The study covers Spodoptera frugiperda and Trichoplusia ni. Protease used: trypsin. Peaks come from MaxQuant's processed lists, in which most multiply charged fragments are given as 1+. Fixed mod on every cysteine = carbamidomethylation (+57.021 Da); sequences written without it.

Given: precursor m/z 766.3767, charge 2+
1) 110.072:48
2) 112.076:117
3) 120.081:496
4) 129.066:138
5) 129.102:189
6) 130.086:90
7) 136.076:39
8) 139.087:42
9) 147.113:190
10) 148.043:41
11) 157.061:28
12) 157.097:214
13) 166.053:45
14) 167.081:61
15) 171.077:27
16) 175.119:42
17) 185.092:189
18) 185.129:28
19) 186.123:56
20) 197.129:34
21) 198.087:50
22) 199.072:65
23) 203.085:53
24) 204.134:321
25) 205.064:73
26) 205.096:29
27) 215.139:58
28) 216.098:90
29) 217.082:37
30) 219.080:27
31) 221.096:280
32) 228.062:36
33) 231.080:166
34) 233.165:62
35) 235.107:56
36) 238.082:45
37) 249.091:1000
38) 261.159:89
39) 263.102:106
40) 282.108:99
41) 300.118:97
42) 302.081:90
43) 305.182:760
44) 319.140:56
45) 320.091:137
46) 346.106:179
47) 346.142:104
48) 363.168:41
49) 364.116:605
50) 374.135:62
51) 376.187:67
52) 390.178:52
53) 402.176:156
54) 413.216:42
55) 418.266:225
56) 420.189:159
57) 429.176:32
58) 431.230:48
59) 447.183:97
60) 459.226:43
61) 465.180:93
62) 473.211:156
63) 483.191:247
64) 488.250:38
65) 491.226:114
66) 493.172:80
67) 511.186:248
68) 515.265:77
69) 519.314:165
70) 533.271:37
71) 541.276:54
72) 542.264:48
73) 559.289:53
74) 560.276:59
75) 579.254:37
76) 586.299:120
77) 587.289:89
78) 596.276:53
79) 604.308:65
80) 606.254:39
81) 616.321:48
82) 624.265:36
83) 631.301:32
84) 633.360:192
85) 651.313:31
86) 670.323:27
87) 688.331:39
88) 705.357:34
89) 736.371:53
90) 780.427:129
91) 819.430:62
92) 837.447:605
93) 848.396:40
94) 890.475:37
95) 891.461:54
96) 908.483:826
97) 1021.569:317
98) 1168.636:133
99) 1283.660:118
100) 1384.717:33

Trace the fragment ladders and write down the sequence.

The neutral mass is 1530.739 Da for the 2+ precursor at m/z 766.3767.

y series read C-terminus first; origin at water plus a proton (19.018):
y1 147.113: +128.095 = K
y2 204.134: +57.021 = G
y3 305.182: +101.048 = T
y4 418.266: +113.084 = L/I
y5 519.314: +101.048 = T
y6 633.360: +114.046 = N
y7 780.427: +147.067 = F
y8 837.447: +57.020 = G
y9 908.483: +71.036 = A
y10 1021.569: +113.086 = L/I
y11 1168.636: +147.067 = F
y12 1283.660: +115.024 = D
y13 1384.717: +101.057 = T
Interval from the last y ion to the full peptide (MH+): 147.03 = M(+15.99)

b series, reading in from the N-terminus, initial value a proton (1.007):
b2 249.091: +248.084 = a mass that would fit M(+15.99) + T
b3 364.116: +115.025 = D
b4 511.186: +147.070 = F
b5 624.265: +113.079 = L/I

The sequence assigned to this spectrum is M[+15.9949]TDFLAGFNTITGK, and its computed mass is 1530.739 Da. Note that the steps do not separate L from I.

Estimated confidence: confident
Assignments:
120.081	Imm-F
129.066	internal AG
129.102	y1-H2O+
130.086	y1-NH3+
147.113	y1+
185.092	b2-CH4SO+
185.129	internal LA
186.123	y2-H2O+
197.129	internal TI-H2O
198.087	internal NT-H2O
199.072	internal TD-H2O
204.134	y2+
205.096	internal GF
215.139	internal TI
216.098	internal NT
217.082	internal TD
221.096	a2+
231.080	b2-H2O+
233.165	internal FL-CO
235.107	internal DF-CO
249.091	b2+
261.159	internal FL
263.102	internal DF
300.118	b3-CH4SO+
305.182	y3+
319.140	internal GFN
346.106	b3-H2O+
363.168	internal FNT
364.116	b3+
376.187	internal DFL
390.178	internal AGFN
418.266	y4+
420.189	internal GFNT
483.191	a4+
493.172	b4-H2O+
511.186	b4+
519.314	y5+
560.276	b5-CH4SO+
596.276	a5+
606.254	b5-H2O+
624.265	b5+
633.360	y6+
688.331	b7-CH4SO+
780.427	y7+
819.430	y8-H2O+
837.447	y8+
890.475	y9-H2O+
891.461	y9-NH3+
908.483	y9+
1021.569	y10+
1168.636	y11+
1283.660	y12+
1384.717	y13+